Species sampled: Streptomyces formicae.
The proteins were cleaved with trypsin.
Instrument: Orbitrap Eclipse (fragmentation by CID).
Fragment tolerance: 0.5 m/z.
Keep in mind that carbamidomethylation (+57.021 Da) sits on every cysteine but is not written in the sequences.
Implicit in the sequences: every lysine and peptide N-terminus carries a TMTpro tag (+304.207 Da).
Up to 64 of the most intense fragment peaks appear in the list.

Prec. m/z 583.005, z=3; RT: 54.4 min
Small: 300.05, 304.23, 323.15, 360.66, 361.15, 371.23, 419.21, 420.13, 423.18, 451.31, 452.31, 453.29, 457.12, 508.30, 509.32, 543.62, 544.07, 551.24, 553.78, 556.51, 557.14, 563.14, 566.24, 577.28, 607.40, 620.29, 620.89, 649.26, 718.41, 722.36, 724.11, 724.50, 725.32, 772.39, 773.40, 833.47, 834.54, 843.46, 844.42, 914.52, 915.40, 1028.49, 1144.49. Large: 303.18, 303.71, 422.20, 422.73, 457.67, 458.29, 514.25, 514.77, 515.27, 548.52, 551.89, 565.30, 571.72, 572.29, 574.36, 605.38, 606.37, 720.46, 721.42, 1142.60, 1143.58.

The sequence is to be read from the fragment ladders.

The 3+ precursor ion, m/z 583.005, has neutral mass 1745.993 Da.

The y series is read from the C-terminus and starts from water plus a proton (19.018):
y1 451.31: +432.29 = K(+304.21)
y2 508.30: +56.99 = G
y3 605.38: +97.08 = P
y4 720.46: +115.08 = D
y5 833.47: +113.01 = L/I
From the last y ion to the intact peptide (MH+): 913.53 = a gap, not read here

b ladder, starting at 1.007 for a proton, read from the N-terminus:
b1 419.21: +418.20 = N with the terminal +304.21
b 772.39: +353.18 = a gap, not read here
b 843.46: +71.07 = A
b 914.52: +71.06 = A
b 1142.60: +228.08 = perhaps D + L/I, or E + V, or M + P, or N + N (order unknown)
MH+ minus water minus the last b ion: 586.39 = a gap, not read here

The steps fix N<gap 353.18>AALDPGK, where a mass stands for residues that they leave open. L is written for L/I.

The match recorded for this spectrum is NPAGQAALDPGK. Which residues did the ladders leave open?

PAGQ weighs 353.170, for the gap of 353.18.
The whole peptide comes to 1745.992 Da, against 1745.993 measured.

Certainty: 99%
Explained peaks:
* 451.31 = y1
* 508.30 = y2
* 605.38 = y3
* 303.18 = y3²⁺
* 720.46 = y4
* 360.66 = y4²⁺
* 833.47 = y5
* 419.21 = b1
* 772.39 = b5
* 843.46 = b6
* 422.20 = b6²⁺
* 914.52 = b7
* 457.67 = b7²⁺
* 514.77 = b8²⁺
* 1142.60 = b9
* 572.29 = b9²⁺
* 620.29 = b10²⁺
* 1143.58 = y9-NH3
* 577.28 = p-H2O³⁺
* 420.13 = b1 M+1
* 606.37 = y3 M+1
* 721.42 = y4 M+1
* 773.40 = b5 M+1
* 1144.49 = y9-NH3 M+1